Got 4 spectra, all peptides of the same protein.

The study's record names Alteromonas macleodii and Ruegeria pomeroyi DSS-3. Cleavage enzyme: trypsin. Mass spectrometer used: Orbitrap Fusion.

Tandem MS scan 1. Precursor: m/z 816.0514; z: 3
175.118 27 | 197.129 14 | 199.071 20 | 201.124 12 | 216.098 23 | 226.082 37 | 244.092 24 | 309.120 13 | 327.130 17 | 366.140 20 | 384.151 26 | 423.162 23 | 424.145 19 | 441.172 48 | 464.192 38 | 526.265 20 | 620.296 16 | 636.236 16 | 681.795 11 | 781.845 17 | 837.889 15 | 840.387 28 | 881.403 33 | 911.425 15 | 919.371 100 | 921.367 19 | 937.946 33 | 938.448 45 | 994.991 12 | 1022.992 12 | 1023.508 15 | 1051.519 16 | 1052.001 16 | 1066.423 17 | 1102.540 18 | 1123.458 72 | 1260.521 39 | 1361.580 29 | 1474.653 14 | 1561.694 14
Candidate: ENTGGILSLSLTHGFPWGDC[Carbamidomethyl]ER
Certainty: 0.99
Not ruled out: nothing close
Identified fragments: [(175.12, "y1"), (464.19, "y3"), (636.24, "y5"), (919.37, "y7"), (1123.46, "y9"), (1260.52, "y10"), (1361.58, "y11"), (1474.65, "y12"), (1561.69, "y13"), (837.89, "y14 2+"), (881.40, "y15 2+"), (937.95, "y16 2+"), (1022.99, "y18 2+"), (1051.52, "y19 2+"), (244.09, "b2"), (226.08, "b2-H2O"), (327.13, "b3-H2O"), (384.15, "b4-H2O"), (441.17, "b5-H2O"), (216.10, "a2"), (201.12, "int(LS)"), (938.45, "y16 2+ isotope")]

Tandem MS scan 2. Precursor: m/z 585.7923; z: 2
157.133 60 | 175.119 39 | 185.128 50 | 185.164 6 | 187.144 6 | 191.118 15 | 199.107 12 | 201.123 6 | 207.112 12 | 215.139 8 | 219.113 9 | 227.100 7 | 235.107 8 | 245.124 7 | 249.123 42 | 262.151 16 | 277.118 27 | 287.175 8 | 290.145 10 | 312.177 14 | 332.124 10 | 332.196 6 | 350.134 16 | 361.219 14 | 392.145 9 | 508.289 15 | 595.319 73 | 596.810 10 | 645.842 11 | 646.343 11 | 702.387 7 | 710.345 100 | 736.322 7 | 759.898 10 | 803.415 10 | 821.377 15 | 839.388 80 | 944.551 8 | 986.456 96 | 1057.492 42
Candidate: LAFEDSFVSR
Certainty: 0.99
Not ruled out: nothing close
Identified fragments: [(175.12, "y1"), (262.15, "y2"), (361.22, "y3"), (508.29, "y4"), (595.32, "y5"), (710.35, "y6"), (839.39, "y7"), (986.46, "y8"), (1057.49, "y9"), (185.13, "b2"), (332.20, "b3"), (245.12, "y2-NH3"), (821.38, "y7-H2O"), (157.13, "a2"), (191.12, "int(AF-CO)"), (207.11, "int(SF-CO)"), (219.11, "int(AF)"), (235.11, "int(SF)"), (249.12, "int(FE-CO)"), (277.12, "int(FE)"), (332.12, "int(DSF-H2O)"), (350.13, "int(DSF)"), (392.15, "int(FED)")]

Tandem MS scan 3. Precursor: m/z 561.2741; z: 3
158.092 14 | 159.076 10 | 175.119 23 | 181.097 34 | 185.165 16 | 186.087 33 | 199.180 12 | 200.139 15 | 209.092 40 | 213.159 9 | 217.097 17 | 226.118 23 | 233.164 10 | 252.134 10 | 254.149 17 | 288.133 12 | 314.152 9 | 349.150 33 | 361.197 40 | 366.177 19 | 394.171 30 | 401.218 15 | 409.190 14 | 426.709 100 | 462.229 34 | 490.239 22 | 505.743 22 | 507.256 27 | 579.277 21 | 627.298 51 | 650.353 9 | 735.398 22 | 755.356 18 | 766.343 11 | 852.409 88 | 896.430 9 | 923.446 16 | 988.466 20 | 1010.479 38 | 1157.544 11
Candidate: EPANLFSAPQHEWR
Certainty: 0.99
Not ruled out: nothing close
Identified fragments: [(175.12, "y1"), (361.20, "y2"), (490.24, "y3"), (627.30, "y4"), (314.15, "y4 2+"), (755.36, "y5"), (852.41, "y6"), (426.71, "y6 2+"), (923.45, "y7"), (462.23, "y7 2+"), (1010.48, "y8"), (505.74, "y8 2+"), (1157.54, "y9"), (579.28, "y9 2+"), (158.09, "y1-NH3"), (209.09, "b2-H2O"), (394.17, "b4-H2O"), (507.26, "b5-H2O"), (159.08, "int(SA)"), (186.09, "int(AN)"), (226.12, "int(PQ)")]

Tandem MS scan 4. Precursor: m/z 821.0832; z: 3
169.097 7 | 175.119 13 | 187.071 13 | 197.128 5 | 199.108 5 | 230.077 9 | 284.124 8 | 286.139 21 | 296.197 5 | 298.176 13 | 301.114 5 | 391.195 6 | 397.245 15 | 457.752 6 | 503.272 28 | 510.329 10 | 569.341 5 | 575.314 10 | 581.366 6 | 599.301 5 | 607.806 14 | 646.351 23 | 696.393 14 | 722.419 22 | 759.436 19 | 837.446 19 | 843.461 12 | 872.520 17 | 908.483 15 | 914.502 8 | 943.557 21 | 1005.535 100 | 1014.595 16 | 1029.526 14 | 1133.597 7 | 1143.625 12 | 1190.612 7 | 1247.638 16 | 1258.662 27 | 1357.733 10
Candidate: TPVVLADFADNAGGGAPADSTFVLR
Certainty: 0.98
Not ruled out: nothing close
Identified fragments: [(175.12, "y1"), (722.42, "y6"), (837.45, "y7"), (908.48, "y8"), (1005.54, "y9"), (503.27, "y9 2+"), (1133.60, "y11"), (1190.61, "y12"), (1247.64, "y13"), (199.11, "b2"), (298.18, "b3"), (397.25, "b4"), (510.33, "b5"), (581.37, "b6"), (696.39, "b7"), (843.46, "b8"), (914.50, "b9"), (1029.53, "b10"), (169.10, "int(AP)"), (187.07, "int(AD)"), (197.13, "int(PV)"), (230.08, "int(DN)"), (284.12, "int(PAD)"), (296.20, "int(PVV)"), (301.11, "int(ADN)")]

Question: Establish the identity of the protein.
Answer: Microcystinase C (SPO1209, Q5LU49, Ruegeria pomeroyi).

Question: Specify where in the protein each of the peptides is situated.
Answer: LAFEDSFVSR (23-32), EPANLFSAPQHEWR (37-50), ENTGGILSLSLTHGFPWGDCER (216-237), TPVVLADFADNAGGGAPADSTFVLR (291-315).

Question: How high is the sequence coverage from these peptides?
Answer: 71 of its 482 residues (15%).